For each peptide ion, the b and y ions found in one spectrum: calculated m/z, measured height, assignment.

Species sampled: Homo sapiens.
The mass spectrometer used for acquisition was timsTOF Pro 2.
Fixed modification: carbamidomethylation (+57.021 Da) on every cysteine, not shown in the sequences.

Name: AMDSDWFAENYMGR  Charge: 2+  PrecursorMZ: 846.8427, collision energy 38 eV
840.37(1.00) <y7>
526.24(0.95) <y4>
706.25(0.82) <b6>
987.44(0.81) <y8>
405.14(0.70) <b4>
1375.57(0.65) <y11>
520.17(0.59) <b5>
640.29(0.57) <y5>
363.18(0.48) <y3>
318.11(0.46) <b3>
1490.60(0.39) <y12>
769.33(0.29) <y6>
1053.40(0.28) <b9>
924.36(0.27) <b8>
853.32(0.23) <b7>
1330.50(0.23) <b11>
1461.54(0.20) <b12>
1288.54(0.19) <y10>
1173.51(0.10) <y9>

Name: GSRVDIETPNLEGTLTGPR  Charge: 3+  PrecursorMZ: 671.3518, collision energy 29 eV
701.39(1.00) <y7>
430.24(0.77) <y4>
858.43(0.68) <b8>
830.44(0.57) <y8>
577.81(0.55) <y11(2+)>
472.26(0.51) <y9(2+)>
943.52(0.47) <y9>
757.38(0.42) <b7>
515.26(0.41) <b5>
329.19(0.40) <y3>
478.25(0.38) <b9(2+)>
591.81(0.30) <b11(2+)>
429.72(0.30) <b8(2+)>
314.67(0.29) <b6(2+)>
644.37(0.28) <y6>
1069.53(0.28) <b10>
543.32(0.25) <y5>
1182.61(0.25) <b11>
628.34(0.24) <y12(2+)>
842.43(0.22) <b16(2+)>
1057.56(0.17) <y10>
628.34(0.16) <b6>
656.33(0.16) <b12(2+)>
1154.62(0.15) <y11>
535.27(0.13) <b10(2+)>
400.23(0.07) <b4>

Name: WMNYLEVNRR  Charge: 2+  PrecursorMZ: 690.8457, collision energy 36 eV
331.22(1.00) <y2>
1206.57(0.86) <b9>
1063.56(0.56) <y8>
544.33(0.39) <y4>
786.46(0.31) <y6>
949.52(0.31) <y7>

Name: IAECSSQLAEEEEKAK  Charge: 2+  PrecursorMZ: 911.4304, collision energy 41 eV
960.45(1.00) <b9>
346.24(0.88) <y3>
561.23(0.85) <b5>
475.29(0.83) <y4>
862.42(0.82) <y7>
733.37(0.80) <y6>
474.20(0.76) <b4>
933.45(0.76) <y8>
218.15(0.62) <y2>
1261.63(0.59) <y11>
1174.59(0.56) <y10>
648.27(0.33) <b6>
1089.49(0.33) <b10>
889.41(0.32) <b8>
1637.73(0.32) <y14>
1348.66(0.18) <y12>
776.32(0.15) <b7>
1046.54(0.15) <y9>

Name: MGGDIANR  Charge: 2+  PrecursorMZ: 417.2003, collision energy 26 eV
702.35(1.00) <y7>
473.28(0.66) <y4>
645.33(0.18) <y6>
360.20(0.15) <y3>
361.12(0.15) <b4>
588.31(0.09) <y5>
289.16(0.06) <y2>

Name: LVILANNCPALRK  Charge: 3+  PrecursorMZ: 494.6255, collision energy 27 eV
487.34(1.00) <y4>
578.82(0.80) <y10(2+)>
584.39(0.79) <y5>
744.42(0.77) <y6>
486.76(0.67) <y8(2+)>
635.36(0.49) <y11(2+)>
972.50(0.45) <y8>
1156.63(0.45) <y10>
684.89(0.30) <y12(2+)>
522.27(0.25) <y9(2+)>
858.46(0.25) <y7>
303.21(0.12) <y2>
439.33(0.10) <b4>
1043.54(0.10) <y9>

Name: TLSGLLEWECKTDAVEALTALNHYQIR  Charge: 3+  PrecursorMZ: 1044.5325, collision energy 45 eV
714.88(1.00) <y12(2+)>
472.28(0.96) <b5>
472.26(0.74) <y7(2+)>
558.30(0.70) <y9(2+)>
1029.53(0.70) <b9>
767.37(0.66) <b13(2+)>
1533.73(0.63) <b13>
1428.76(0.57) <y12>
1330.66(0.50) <y22(2+)>
579.32(0.46) <y4>
952.46(0.39) <b17(2+)>
972.02(0.33) <y17(2+)>
416.26(0.29) <y3>
830.43(0.28) <y6>
1358.67(0.28) <b24(2+)>
1116.56(0.27) <y19(2+)>
1115.60(0.26) <y9>
716.38(0.24) <y5>
585.36(0.15) <b6>
1014.55(0.13) <y8>
916.94(0.12) <b16(2+)>
943.51(0.12) <y7>
1228.68(0.12) <y10>
1274.12(0.12) <y21(2+)>
1604.76(0.12) <b14>

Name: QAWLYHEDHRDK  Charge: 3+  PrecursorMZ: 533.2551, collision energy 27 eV
468.72(1.00) <y7(2+)>
550.25(0.61) <y8(2+)>
699.83(0.54) <y10(2+)>
499.27(0.51) <b4>
522.23(0.49) <b8(2+)>
799.39(0.45) <b6>
606.79(0.43) <y9(2+)>
799.37(0.37) <y6>
555.30(0.26) <y4>
670.33(0.21) <y5>

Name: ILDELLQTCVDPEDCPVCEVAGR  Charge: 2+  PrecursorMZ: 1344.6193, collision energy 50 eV
531.29(1.00) <y5>
1503.62(0.94) <y13>
1641.77(0.89) <b14>
1300.65(0.62) <b11>
697.41(0.60) <b6>
1602.69(0.56) <y14>
1185.62(0.44) <b10>
691.32(0.40) <y6>
926.52(0.30) <b8>
1047.47(0.29) <y9>
471.24(0.16) <b4>
1162.50(0.15) <y10>
1388.59(0.15) <y12>